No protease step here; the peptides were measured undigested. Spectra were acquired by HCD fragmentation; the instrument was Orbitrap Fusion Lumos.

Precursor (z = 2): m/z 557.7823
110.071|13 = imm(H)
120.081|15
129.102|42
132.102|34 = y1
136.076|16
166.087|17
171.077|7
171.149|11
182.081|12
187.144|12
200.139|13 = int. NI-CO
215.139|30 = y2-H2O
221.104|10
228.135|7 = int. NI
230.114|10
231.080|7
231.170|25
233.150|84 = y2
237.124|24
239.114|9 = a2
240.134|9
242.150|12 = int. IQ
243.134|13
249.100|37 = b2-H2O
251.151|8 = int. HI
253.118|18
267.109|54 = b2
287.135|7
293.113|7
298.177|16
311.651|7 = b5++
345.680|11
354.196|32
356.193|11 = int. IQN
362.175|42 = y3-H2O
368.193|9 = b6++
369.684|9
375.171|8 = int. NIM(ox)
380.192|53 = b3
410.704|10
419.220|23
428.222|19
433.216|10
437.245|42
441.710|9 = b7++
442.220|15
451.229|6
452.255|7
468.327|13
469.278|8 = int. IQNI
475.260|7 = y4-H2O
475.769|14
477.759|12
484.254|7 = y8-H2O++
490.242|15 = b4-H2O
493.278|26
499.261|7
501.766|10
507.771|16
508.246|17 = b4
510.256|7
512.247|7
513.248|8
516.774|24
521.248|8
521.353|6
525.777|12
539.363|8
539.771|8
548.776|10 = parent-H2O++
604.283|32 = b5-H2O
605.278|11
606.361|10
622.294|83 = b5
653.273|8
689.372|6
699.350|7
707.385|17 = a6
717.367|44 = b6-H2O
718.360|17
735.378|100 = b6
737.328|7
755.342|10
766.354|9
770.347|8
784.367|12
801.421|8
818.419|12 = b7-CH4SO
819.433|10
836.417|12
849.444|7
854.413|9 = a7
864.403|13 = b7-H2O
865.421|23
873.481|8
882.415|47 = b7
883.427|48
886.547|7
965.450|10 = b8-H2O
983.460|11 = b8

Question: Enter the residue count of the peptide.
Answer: Length: 9 residues.

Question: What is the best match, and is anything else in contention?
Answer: {"EHIQNIM(ox)TL": "99%"}